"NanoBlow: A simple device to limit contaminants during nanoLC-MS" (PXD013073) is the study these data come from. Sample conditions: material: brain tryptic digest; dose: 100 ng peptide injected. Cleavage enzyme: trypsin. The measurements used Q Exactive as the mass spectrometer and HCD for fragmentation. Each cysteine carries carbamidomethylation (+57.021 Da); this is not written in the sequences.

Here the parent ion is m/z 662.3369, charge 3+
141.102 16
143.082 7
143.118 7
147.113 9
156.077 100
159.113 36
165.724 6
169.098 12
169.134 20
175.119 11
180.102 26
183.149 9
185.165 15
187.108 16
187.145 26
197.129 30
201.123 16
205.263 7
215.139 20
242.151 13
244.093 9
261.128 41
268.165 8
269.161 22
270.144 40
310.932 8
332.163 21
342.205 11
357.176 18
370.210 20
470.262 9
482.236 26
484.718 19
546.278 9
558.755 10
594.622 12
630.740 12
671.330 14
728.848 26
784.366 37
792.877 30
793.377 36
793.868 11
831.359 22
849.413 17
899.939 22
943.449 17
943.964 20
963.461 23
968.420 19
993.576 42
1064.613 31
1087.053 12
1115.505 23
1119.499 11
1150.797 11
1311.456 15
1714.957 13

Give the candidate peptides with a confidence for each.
{"VSTLQDLLFHSDCVTLH": "very high"}

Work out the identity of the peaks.
156.077 -> y1 +H; 269.161 -> y2 +L; 370.210 -> y3 +T; 831.359 -> y7; 968.420 -> y8 +H; 484.718 -> y8++; 1115.505 -> y9 +F; 671.330 -> y11++ +LL; 728.848 -> y12++ +D; 792.877 -> y13++ +Q; 849.413 -> y14++ +L; 899.939 -> y15++ +T; 943.449 -> y16++ +S; 187.108 -> b2 +VS; 784.366 -> y13-NH3++; 169.098 -> b2-H2O; 270.144 -> b3-H2O; 159.113 -> a2; 187.145 -> internal-TL-CO; 197.129 -> internal-TL-H2O; 201.123 -> internal-VT; 215.139 -> internal-TL; 242.151 -> internal-LQ; 244.093 -> internal-QD; 342.205 -> internal-DLL; 357.176 -> internal-LQD; 470.262 -> internal-LQDL; 793.377 -> y13++ isotope

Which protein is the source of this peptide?
C-terminal-binding protein 1 (Ctbp1, O88712), residues 220 to 236.

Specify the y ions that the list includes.
y1, y2, y3, y7, y8, y9, y11, y12, y13, y14, y15 and y16.